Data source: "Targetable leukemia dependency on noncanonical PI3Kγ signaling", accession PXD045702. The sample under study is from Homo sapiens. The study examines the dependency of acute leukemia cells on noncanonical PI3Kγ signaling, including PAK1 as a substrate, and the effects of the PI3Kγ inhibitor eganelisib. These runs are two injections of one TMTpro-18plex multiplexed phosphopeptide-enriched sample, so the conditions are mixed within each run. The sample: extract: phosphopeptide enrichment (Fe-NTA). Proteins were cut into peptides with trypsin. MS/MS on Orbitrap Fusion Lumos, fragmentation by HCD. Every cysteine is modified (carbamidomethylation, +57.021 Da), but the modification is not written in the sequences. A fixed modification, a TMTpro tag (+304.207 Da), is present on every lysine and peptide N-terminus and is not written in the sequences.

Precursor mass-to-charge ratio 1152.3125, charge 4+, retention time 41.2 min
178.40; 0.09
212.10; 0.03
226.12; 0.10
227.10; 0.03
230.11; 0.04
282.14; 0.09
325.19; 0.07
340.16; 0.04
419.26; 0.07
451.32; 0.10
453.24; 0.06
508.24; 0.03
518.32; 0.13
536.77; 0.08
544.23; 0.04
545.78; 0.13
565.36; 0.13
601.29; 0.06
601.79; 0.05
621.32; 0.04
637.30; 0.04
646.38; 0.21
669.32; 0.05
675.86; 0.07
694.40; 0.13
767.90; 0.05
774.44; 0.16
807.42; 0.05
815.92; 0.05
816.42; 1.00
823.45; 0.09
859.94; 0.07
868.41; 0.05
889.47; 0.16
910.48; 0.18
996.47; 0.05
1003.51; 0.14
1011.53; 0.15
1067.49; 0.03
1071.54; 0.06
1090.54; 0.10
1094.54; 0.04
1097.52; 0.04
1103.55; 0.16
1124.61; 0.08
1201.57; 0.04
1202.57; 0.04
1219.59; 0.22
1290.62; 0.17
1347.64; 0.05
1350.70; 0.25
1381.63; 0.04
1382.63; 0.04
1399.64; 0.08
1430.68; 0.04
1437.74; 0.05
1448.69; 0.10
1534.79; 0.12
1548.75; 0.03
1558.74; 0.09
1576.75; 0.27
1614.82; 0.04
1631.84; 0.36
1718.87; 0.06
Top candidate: NVQQDNSEAGTQPQVQTDAQQTSQSPPSPELTSEENK
Match probability: 99%
Elemental formula: C177[13C]14H307N51[15N]4O76
Error: +0.2 ppm
Intensity explained: 83%
Backbone bonds with an ion: 24 of 36
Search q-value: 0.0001
From protein: Heat shock protein 105 kDa (HSPH1, Q92598)
Observed mass: 4605.221 Da
Order taken from the database: P13-Q24, P29-E30
Annotated peaks: 212.10 (internal TQ-H2O); 226.12 (internal QP); 227.10 (internal PE); 230.11 (internal TQ); 282.14 (internal SPP); 325.19 (internal PQV); 419.26 (b1); 451.32 (y1); 453.24 (internal QPQV); 508.24 (internal PPSPE); 518.32 (b2); 565.36 (y2); 621.32 (internal PPSPEL); 646.38 (b3); 669.32 (internal PQVQTD); 675.86 (y9(2+)); 694.40 (y3); 767.90 (y11(2+)); 774.44 (b4); 807.42 (y12-H2O(2+)); 816.42 (y12(2+)); 823.45 (y4); 859.94 (y13(2+)); 889.47 (b5); 910.48 (y5); 1003.51 (b6); 1011.53 (y6); 1090.54 (b7); 1124.61 (y7); 1201.57 (b8-H2O); 1202.57 (b8-NH3); 1219.59 (b8); 1290.62 (b9); 1347.64 (b10); 1350.70 (y9); 1430.68 (b11-H2O); 1437.74 (y10); 1448.69 (b11); 1534.79 (y11); 1548.75 (a12); 1558.74 (b12-H2O); 1576.75 (b12); 1614.82 (y12-NH3); 1631.84 (y12); 1718.87 (y13)